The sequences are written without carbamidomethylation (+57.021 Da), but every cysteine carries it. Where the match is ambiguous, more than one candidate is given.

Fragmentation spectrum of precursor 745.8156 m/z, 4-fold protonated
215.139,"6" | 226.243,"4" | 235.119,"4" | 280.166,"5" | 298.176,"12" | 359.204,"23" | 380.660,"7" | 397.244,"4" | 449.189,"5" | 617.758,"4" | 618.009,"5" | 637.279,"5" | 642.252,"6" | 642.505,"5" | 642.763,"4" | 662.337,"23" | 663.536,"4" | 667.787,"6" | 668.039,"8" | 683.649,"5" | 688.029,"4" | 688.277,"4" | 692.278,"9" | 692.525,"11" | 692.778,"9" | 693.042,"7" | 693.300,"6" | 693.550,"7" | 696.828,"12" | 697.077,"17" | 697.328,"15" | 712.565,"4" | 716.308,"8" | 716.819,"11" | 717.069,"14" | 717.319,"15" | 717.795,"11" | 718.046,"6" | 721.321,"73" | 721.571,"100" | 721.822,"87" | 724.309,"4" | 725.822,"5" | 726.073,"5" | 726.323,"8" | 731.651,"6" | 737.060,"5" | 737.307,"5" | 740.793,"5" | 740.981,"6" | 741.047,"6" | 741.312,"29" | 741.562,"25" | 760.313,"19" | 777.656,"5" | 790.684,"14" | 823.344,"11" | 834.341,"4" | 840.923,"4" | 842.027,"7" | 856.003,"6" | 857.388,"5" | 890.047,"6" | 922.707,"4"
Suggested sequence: LTTVHS[Phospho]DNNNRNEFSHHHPHS[Phospho]PSR (0.45); LTT[Phospho]VHSDNNNRNEFSHHHPHS[Phospho]PSR (0.25); LTTVHSDNNNRNEFS[Phospho]HHHPHS[Phospho]PSR (0.15); LT[Phospho]TVHSDNNNRNEFSHHHPHS[Phospho]PSR (0.05)
The fragments leave the site open.
Protein: (thale cress) hypothetical protein (At5g64850, A0A178UD07) | Organism: Arabidopsis thaliana | Observed mass: 2979.233 Da
Ions assigned for the first candidate: 359.204 [y3], 760.313 [y6], 380.660 [y6(2+)], 449.189 [y7(2+)], 716.308 [y17(3+)], 856.003 [y20(3+)], 922.707 [y22(3+)], 692.278 [y22(4+)], 215.139 [b2], 834.341 [b7], 740.981 [b18(3+)], 662.337 [y6-98], 298.176 [b3-18], 397.244 [b4-18], 721.321 [precursor-98(4+)], 741.312 [precursor-18(4+)], 741.562 [precursor-17(4+)], 692.525 [y22(4+) M+1], 692.778 [y22(4+) M+2], 721.571 [precursor-98(4+) M+1], 721.822 [precursor-98(4+) M+2]

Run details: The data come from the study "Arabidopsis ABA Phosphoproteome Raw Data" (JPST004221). The sample was sourced from Arabidopsis thaliana. Conditions of this sample: strain: Col-0; genotype: wild type; material: shoot; treatment: abscisic acid (ABA); dose: 50 µM; time: 90 min; extract: phosphopeptide enrichment (HAMMOC). Proteins were subjected to digestion with trypsin. Setup: Q Exactive, HCD.